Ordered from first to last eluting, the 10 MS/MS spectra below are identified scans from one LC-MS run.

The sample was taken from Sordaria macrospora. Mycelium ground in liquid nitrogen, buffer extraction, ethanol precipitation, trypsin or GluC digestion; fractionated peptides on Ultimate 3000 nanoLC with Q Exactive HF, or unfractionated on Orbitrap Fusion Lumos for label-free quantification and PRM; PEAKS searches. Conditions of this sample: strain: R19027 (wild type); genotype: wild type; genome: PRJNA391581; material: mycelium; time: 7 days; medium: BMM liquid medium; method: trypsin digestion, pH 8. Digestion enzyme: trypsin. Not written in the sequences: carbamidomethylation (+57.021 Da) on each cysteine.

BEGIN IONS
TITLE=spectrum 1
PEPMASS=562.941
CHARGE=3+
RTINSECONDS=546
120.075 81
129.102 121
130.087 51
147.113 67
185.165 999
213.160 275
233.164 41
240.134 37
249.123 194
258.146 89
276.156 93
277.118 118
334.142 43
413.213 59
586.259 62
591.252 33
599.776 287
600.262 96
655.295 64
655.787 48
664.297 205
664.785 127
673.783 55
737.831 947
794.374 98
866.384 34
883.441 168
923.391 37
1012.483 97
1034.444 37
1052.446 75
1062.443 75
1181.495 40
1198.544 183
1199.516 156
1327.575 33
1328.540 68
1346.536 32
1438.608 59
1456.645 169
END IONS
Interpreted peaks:
y1 +K 147.113
y2 +E 276.156
y3 +H 413.213
y7 883.441
y8 +E 1012.483
y10 +GE 1198.544
y10^2+ 599.776
y11^2+ +E 664.297
y12^2+ +F 737.831
y13^2+ +I 794.374
b2 +VI 213.160
y1-H2O 129.102
y1-NH3 130.087
y2-H2O 258.146
y11-H2O^2+ 655.295
y11-NH3^2+ 655.787
y12-H2O 1456.645
a2 185.165
int FE-CO 249.123
int FE 277.118
int FEG 334.142
Match: VIFEGEEGQREHEK (near certain)
Formula: C72H111N21O26
Bonds covered: 9 of 13
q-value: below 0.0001

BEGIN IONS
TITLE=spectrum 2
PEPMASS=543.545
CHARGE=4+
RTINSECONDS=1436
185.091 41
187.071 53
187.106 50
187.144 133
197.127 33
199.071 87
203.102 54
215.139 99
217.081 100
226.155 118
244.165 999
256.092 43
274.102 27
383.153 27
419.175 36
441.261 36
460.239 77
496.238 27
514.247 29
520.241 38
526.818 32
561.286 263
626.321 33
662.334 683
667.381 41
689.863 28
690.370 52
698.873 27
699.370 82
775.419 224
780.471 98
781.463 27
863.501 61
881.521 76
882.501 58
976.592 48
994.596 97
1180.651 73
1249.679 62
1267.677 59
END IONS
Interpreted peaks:
y2 +PK 244.165
y4 +TD 460.239
y5 +T 561.286
y6 +T 662.334
y7 +I 775.419
b6 667.381
b7 +I 780.471
b8 +T 881.521
b8^2+ 441.261
b9 +I 994.596
b11 +GE 1180.651
b13^2+ +SE 698.873
y2-H2O 226.155
b8-H2O 863.501
b9-H2O 976.592
b12-H2O 1249.679
b13-H2O^2+ 689.863
b13-NH3^2+ 690.370
int TT-H2O 185.091
int GE 187.071
int IT-CO 187.144
int IT-H2O 197.127
int ES-H2O 199.071
int TT 203.102
int IT 215.139
int ES 217.081
int GES-H2O 256.092
int GES 274.102
int TTTD 419.175
Match: KKHTTAITIGESEITTTDPK (near certain)
Formula: C93H159N25O34
Bonds covered: 10 of 19
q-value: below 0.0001

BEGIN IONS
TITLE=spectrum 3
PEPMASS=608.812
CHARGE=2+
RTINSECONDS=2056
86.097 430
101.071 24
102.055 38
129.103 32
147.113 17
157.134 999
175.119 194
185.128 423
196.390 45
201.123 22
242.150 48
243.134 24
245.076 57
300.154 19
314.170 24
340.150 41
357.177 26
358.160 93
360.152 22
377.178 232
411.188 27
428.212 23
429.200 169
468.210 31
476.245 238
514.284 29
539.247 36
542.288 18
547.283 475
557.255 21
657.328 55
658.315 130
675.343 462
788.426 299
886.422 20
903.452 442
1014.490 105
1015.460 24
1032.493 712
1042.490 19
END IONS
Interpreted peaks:
y1 +R 175.119
y3 +SD 377.178
y4 +V 476.245
y5 +A 547.283
y6 +Q 675.343
y7 +L 788.426
y8 +D 903.452
y9 +E 1032.493
b2 +AI 185.128
b3 +E 314.170
b4 +D 429.200
y3-NH3 360.152
y6-H2O 657.328
y6-NH3 658.315
y8-NH3 886.422
y9-H2O 1014.490
y9-NH3 1015.460
b4-H2O 411.188
a2 157.134
int LQ 242.150
int IE 243.134
int ED 245.076
int IED-H2O 340.150
int DLQ 357.177
int IED 358.160
int DLQA 428.212
Imm-L/I 86.097
Imm-Q 101.071
Imm-E 102.055
Match: AIEDLQAVSDR (near certain)
Formula: C50H85N15O20
Bonds covered: 8 of 10
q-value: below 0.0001

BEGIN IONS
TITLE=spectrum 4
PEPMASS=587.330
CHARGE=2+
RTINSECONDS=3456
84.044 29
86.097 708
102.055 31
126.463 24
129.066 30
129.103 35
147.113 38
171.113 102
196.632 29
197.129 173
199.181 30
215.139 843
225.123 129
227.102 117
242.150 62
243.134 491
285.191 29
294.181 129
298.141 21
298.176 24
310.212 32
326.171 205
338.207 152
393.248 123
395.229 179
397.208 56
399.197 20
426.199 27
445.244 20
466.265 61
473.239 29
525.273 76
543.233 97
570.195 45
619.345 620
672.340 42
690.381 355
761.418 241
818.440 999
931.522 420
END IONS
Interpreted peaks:
y1 +K 147.113
y2 +F 294.181
y3 +V 393.248
y5 +PE 619.345
y6 +A 690.381
y7 +A 761.418
y8 +G 818.440
y9 +L 931.522
y9^2+ 466.265
b2 +EL 243.134
y1-H2O 129.103
b2-H2O 225.123
b3-H2O 338.207
b4-H2O 395.229
a1 102.055
a2 215.139
int GA 129.066
int LG 171.113
int PE 227.102
int LGA 242.150
int APE 298.141
int PEV 326.171
int APEV 397.208
int PEVF 473.239
Imm-E-H2O 84.044
Imm-L/I 86.097
Match: ELLGAAPEVFK (near certain)
Formula: C55H88N12O16
Bonds covered: 8 of 10
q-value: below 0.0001

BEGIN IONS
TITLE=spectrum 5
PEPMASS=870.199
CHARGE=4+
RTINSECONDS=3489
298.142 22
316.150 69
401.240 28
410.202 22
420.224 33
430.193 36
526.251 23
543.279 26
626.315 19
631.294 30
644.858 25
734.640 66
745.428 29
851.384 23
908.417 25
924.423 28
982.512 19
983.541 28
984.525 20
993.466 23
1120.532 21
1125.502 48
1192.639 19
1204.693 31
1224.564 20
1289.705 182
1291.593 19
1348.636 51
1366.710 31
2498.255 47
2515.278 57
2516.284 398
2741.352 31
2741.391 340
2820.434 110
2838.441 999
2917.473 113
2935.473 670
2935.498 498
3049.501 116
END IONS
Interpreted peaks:
y11 1204.693
y13^2+ +RE 745.428
y23 2516.284
y25 +PQ 2741.391
y26 +P 2838.441
y27 +P 2935.498
b3 +ISD 316.150
b5 +IN 543.279
y23-H2O 2498.255
y26-H2O 2820.434
y27-H2O 2917.473
b3-H2O 298.142
b5-NH3 526.251
int PPPQ 420.224
int SDIN 430.193
Match: ISDINPPPQPPNPYASGQDREPFRGPAPPLPR (very likely)
Formula: C156H237N45O46
Bonds covered: 7 of 31
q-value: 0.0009

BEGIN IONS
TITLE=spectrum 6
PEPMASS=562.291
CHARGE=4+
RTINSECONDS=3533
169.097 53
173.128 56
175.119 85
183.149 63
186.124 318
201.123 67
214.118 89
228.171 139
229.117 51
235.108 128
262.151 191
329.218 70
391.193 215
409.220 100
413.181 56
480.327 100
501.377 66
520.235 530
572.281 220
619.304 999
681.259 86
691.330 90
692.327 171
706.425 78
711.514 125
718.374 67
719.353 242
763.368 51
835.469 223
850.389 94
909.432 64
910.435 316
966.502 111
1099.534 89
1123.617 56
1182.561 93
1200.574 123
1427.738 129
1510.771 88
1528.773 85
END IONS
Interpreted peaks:
y1 +R 175.119
y2 +S 262.151
y3 +E 391.193
y4 +E 520.235
y5 +V 619.304
y6 +V 718.374
b2 +VK 228.171
b3 +T 329.218
b13 1427.738
b14 +T 1528.773
b14-H2O 1510.771
int SL-CO 173.128
int SL 201.123
int LD 229.117
Match: VKTPTMHFLGSLDTVVEESR (very likely)
Formula: C98H160N26O32S
Bonds covered: 9 of 19
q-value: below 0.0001

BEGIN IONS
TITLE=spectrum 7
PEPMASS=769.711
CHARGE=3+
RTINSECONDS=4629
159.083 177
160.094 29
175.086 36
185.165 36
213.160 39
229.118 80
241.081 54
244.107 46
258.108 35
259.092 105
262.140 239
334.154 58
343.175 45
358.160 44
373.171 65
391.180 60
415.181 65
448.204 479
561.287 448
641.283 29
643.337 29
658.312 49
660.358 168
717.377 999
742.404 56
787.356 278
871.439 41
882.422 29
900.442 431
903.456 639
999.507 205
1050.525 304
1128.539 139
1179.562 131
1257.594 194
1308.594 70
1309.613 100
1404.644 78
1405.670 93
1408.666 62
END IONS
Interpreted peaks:
y2 +DK 262.140
y3 +E 391.180
y4 +G 448.204
y5 +I 561.287
y6 +V 660.358
y7 +G 717.377
y8 +W 903.456
y9 +F 1050.525
y10 +E 1179.562
y11 +E 1308.594
b3 +GAE 258.108
b7 658.312
b8 +E 787.356
b9 +I 900.442
b10 +V 999.507
b11 +E 1128.539
b12 +E 1257.594
y3-H2O 373.171
y6-NH3 643.337
b7-NH3 641.283
b9-H2O 882.422
int IV-CO 185.165
int IV 213.160
int VE 229.118
int EE-H2O 241.081
int WG 244.107
int EE 259.092
int FW 334.154
int WGV 343.175
int VEE 358.160
int IGED 415.181
Match: GAESGQKEIVEEFWGVIGEDK (near certain)
Formula: C102H155N25O36
Bonds covered: 14 of 20
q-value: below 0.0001

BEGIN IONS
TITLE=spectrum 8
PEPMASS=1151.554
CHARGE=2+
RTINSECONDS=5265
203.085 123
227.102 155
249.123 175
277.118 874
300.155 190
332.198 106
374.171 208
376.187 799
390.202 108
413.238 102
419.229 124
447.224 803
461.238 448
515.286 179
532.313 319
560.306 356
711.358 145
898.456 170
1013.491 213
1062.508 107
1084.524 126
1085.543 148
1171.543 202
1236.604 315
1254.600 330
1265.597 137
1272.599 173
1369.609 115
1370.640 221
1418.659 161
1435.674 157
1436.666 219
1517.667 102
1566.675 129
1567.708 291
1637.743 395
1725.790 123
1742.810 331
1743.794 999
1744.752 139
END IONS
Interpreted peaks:
y12 1272.599
y13 +P 1369.609
y16 +PEF 1742.810
y19^2+ +VAL 1013.491
b2 +FE 277.118
b3 +V 376.187
b4 +A 447.224
b5 +L 560.306
y16-NH3 1725.790
a2 249.123
a4 419.229
a5 532.313
int EVA 300.155
int PEF 374.171
int EVAL 413.238
Match: FEVALPEFPKEGIDASTYMAS (very likely)
Formula: C105H156N22O34S
Bonds covered: 6 of 20
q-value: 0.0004

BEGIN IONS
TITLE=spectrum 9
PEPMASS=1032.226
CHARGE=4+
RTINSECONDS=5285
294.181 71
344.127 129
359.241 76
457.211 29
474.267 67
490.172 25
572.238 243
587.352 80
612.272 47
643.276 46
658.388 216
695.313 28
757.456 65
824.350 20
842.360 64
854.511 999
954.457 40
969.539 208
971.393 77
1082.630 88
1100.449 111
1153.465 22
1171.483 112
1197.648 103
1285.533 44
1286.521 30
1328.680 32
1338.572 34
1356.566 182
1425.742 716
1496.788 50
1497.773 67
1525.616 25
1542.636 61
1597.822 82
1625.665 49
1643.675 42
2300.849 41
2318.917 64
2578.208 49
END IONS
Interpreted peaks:
y3 +ALR 359.241
y4 +D 474.267
y5 +L 587.352
y5^2+ 294.181
y6 +A 658.388
y7 +V 757.456
y8 +P 854.511
y9 +D 969.539
y10 +L 1082.630
y11 +D 1197.648
y12 +M 1328.680
y13 +P 1425.742
y14 +A 1496.788
y15 +T 1597.822
b6 612.272
b8 +TE 842.360
b9 +E 971.393
b10 +E 1100.449
b11 +A 1171.483
b12 +N 1285.533
b12^2+ 643.276
b13 +A 1356.566
b15 +GE 1542.636
b16 +T 1643.675
b21 2318.917
b7-H2O 695.313
b8-H2O 824.350
b11-H2O 1153.465
b13-H2O 1338.572
b15-NH3 1525.616
b16-H2O 1625.665
int PMD 344.127
int PMDL 457.211
int CSQN 490.172
int PMDLD 572.238
Match: SHTTNATEEEANAGETWCSQNPLTAPMDLDPVALDALR (near certain)
Formula: C172H269N49O65S2
Bonds covered: 23 of 37
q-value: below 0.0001

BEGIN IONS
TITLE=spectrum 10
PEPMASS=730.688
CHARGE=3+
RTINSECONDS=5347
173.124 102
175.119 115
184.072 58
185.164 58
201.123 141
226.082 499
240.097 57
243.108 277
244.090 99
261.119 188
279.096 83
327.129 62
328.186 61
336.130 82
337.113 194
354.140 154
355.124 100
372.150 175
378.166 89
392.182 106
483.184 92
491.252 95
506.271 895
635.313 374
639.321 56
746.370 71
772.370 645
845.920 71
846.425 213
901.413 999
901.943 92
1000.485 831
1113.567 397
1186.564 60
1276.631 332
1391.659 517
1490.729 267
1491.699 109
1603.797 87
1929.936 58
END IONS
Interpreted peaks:
y1 +R 175.119
y4 +PSF 506.271
y5 +E 635.313
y6 +H 772.370
y7 +E 901.413
y8 +V 1000.485
y9 +L 1113.567
y10 +Y 1276.631
y11 +D 1391.659
y12 +V 1490.729
y13 +L 1603.797
y14^2+ +S 845.920
b2 +(ac)-SN 244.090
b3 +Q 372.150
y16-NH3 1929.936
b2-H2O 226.082
b3-H2O 354.140
b3-NH3 355.124
b4-NH3 483.184
int SL 201.123
int NQ 243.108
int DY 279.096
int LVD 328.186
int VDY 378.166
int DYL 392.182
int LVDY 491.252
Match: (ac)-SNQQSLVDYLVEHEPSFR (near certain)
Formula: C96H144N26O33
Bonds covered: 14 of 17
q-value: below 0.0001